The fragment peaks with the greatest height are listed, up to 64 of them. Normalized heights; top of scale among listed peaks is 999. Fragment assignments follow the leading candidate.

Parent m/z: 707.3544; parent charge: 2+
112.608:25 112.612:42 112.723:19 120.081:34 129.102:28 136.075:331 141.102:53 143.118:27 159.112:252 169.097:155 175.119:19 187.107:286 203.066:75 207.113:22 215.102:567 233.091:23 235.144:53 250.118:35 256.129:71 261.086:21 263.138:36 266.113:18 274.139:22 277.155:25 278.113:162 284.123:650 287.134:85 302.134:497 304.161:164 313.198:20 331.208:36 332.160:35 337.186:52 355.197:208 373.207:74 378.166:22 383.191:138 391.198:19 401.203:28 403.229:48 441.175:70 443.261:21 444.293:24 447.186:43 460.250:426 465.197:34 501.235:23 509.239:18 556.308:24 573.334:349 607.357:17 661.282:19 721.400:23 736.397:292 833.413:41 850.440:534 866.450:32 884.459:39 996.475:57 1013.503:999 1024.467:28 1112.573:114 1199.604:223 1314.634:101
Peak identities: 304.161 is y2 +RE, 403.229 is y3 +V, 460.250 is y4 +G, 573.334 is y5 +L, 736.397 is y6 +Y, 850.440 is y7 +N, 1013.503 is y8 +Y, 1112.573 is y9 +V, 1199.604 is y10 +S, 1314.634 is y11 +D, 215.102 is b2 +VD, 302.134 is b3 +S, 401.203 is b4 +V, 287.134 is y2-NH3, 556.308 is y5-NH3, 833.413 is y7-NH3, 996.475 is y8-NH3, 284.123 is b3-H2O, 383.191 is b4-H2O, 661.282 is b6-NH3, 187.107 is a2, 274.139 is a3, 373.207 is a4, 203.066 is internal-DS, 235.144 is internal-VY-CO, 250.118 is internal-YN-CO, 263.138 is internal-VY, 277.155 is internal-YL, 278.113 is internal-YN, 313.198 is internal-GVR, 391.198 is internal-NYL, 441.175 is internal-YNY, 465.197 is internal-DSVY, 136.075 is imm. Y
Proposed sequence: VDSVYNYLGVRE
Estimated confidence: 99%
Close rivals: -
Mods: none
Chemical formula: C63H96N16O21
Precursor error: +0.5 ppm
Explained intensity: 82%
Cleavages seen: 10 of 11
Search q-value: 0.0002
Neutral mass: 1412.694 Da
Order not fixed by the main ion series: R11-E12

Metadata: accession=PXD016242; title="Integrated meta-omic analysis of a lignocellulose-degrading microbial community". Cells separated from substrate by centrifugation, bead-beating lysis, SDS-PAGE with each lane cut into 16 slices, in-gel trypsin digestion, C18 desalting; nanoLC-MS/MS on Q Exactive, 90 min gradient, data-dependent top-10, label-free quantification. Recorded for this sample: organism: SEM1b microbial consortium (Ruminiclostridium thermocellum, Coprothermobacter proteolyticus, Methanothermobacter thermautotrophicus and others); material: cells from culture; medium: spruce cellulose medium; time: 18 h. Proteins were cut into peptides with trypsin. Spectra from Q Exactive, fragmentation method HCD.